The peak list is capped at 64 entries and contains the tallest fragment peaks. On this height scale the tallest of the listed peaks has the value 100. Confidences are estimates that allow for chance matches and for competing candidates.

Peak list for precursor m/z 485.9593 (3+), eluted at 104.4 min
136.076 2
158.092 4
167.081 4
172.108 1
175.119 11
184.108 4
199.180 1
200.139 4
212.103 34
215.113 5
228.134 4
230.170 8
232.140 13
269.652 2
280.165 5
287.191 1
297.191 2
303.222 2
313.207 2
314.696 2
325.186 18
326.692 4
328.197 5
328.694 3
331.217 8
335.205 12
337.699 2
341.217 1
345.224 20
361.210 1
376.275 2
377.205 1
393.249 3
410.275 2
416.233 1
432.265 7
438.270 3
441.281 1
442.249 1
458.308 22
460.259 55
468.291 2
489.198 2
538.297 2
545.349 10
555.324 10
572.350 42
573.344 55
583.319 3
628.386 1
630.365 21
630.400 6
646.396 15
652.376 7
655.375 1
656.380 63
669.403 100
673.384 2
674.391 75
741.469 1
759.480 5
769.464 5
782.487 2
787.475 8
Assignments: y1 +R (175.119) | y2 +G (232.140) | y3 +L (345.224) | y4 +I (458.308) | y5 +N (572.350) | y6 +P (669.403) | y6++ (335.205) | y7 +I (782.487) | b1 +(+229.16)-T (331.217) | b2 +E (460.259) | b3 +L (573.344) | b4 +T (674.391) | b5 +I (787.475) | y1-NH3 (158.092) | y2-NH3 (215.113) | y3-NH3 (328.197) | y4-NH3 (441.281) | y6-NH3 (652.376) | y6-NH3++ (326.692) | b2-H2O (442.249) | b4-H2O (656.380) | b5-H2O (769.464) | a1 (303.222) | a2 (432.265) | a3 (545.349) | a4 (646.396) | a5 (759.480) | internal-PN-CO (184.108) | internal-NI-CO (200.139) | internal-PN (212.103) | internal-NI (228.134) | internal-IPN (325.186) | internal-NIL (341.217) | internal-IPNI (438.270) | whole tag (230.170)
Possible identities:
* (+229.16)-TELTIPNILGR | 0.90
Modifications: a TMT 6/10/11-plex tag on the N-terminus
Elemental formula: C62[13C]4H115N16[15N]O19
Precursor mass error: -6.8 ppm
Intensity explained: 88%
Backbone bonds with an ion: 10 of 10
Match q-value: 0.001
Protein's organism: Drosophila melanogaster
Observed mass: 1454.856 Da

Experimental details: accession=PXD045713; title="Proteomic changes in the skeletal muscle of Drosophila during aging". Taxonomy: Drosophila melanogaster. Sample details: run type: fraction series; strain: w1118; material: thorax (skeletal muscle), male; mixed conditions: age 1 week and 8 weeks; fraction: 2. The digest was prepared with trypsin. Instrument and fragmentation method: Orbitrap Fusion, HCD.